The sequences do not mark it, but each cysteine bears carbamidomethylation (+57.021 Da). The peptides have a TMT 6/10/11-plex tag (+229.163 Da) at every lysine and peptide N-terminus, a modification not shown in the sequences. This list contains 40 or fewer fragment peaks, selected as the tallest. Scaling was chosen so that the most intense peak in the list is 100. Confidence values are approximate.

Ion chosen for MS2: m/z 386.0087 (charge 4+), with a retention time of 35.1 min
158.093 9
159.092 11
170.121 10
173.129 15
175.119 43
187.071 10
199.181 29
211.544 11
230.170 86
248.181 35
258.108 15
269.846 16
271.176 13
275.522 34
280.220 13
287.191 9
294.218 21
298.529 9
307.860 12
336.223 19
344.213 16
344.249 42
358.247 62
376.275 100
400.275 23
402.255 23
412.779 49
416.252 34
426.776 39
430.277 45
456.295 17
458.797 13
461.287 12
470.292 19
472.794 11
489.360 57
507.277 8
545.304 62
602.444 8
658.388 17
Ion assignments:
* 376.275 = y1 +K
* 489.360 = y2 +L
* 602.444 = y3 +L
* 294.218 = b1²⁺ +K
* 358.247 = b2²⁺ +Q
* 426.776 = b3²⁺ +H
* 470.292 = b4²⁺ +S
* 461.287 = b4-H2O²⁺
* 230.170 = intact tag
Peptide call: KQHSLLK - 99%
Molecular formula: C62[13C]12H128N15[15N]3O16 | Theoretical neutral mass: 1540.0069 Da | Precursor error: -0.8 ppm | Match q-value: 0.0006 | Protein: Small ribosomal subunit protein uS19 (Rps15, P62843) | Neutral mass: 1540.006 Da

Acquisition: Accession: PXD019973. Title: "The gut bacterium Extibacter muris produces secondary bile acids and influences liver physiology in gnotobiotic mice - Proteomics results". The specimen is from Mus musculus. Mice were colonized from birth with the minimal microbiota Oligo-MM with or without Extibacter muris and fed a low-fat or high-fat diet for eight weeks. Liver proteomes were measured by TMT-labelled untargeted proteomics to assess the effect of E. muris colonization. Recorded for this sample: material: liver. Digestion protease: trypsin. The instrument used was Q Exactive HF.